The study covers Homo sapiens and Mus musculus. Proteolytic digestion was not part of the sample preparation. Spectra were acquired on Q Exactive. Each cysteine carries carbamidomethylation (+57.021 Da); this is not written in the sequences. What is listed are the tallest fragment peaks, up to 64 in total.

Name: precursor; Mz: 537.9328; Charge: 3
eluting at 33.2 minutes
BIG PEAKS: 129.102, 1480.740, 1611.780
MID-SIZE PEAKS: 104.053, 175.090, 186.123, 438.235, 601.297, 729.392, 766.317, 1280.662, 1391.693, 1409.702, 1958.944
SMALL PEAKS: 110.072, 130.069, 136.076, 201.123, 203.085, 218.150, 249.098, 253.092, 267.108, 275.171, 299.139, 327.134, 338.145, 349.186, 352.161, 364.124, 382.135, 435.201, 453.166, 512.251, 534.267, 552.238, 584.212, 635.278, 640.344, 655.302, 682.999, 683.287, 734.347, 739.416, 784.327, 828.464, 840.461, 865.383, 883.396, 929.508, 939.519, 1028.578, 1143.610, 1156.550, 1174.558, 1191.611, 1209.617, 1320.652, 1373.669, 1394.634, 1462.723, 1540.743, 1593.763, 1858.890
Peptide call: MAEHDVTVKYYGKA
Estimated confidence: high, 99%
Modifications: none
Precursor mass error: +0.2 ppm
Order not shown by the fragments: K13-A14
Peak identities:
218.150 y2
275.171 y3
438.235 y4
601.297 y5
729.392 y6
828.464 y7
929.508 y8
1028.578 y9
1143.610 y10
1280.662 y11
1409.702 y12
1480.740 y13
203.085 b2
584.212 b5
683.287 b6
784.327 b7
883.396 b8
1174.558 b10
1394.634 b12
201.123 y2-NH3
1391.693 y12-H2O
1462.723 y13-H2O
766.317 b7-H2O
865.383 b8-H2O
1156.550 b10-H2O
175.090 a2
1611.780 prec
186.123 int. GK
249.098 int. EH-H2O
253.092 int. HD
267.108 int. EH
299.139 int. YY-CO
327.134 int. YY
338.145 int. AEH
349.186 int. YGK
352.161 int. HDV
364.124 int. EHD-H2O
382.135 int. EHD
512.251 int. KYYG
104.053 immonium M
110.072 immonium H
136.076 immonium Y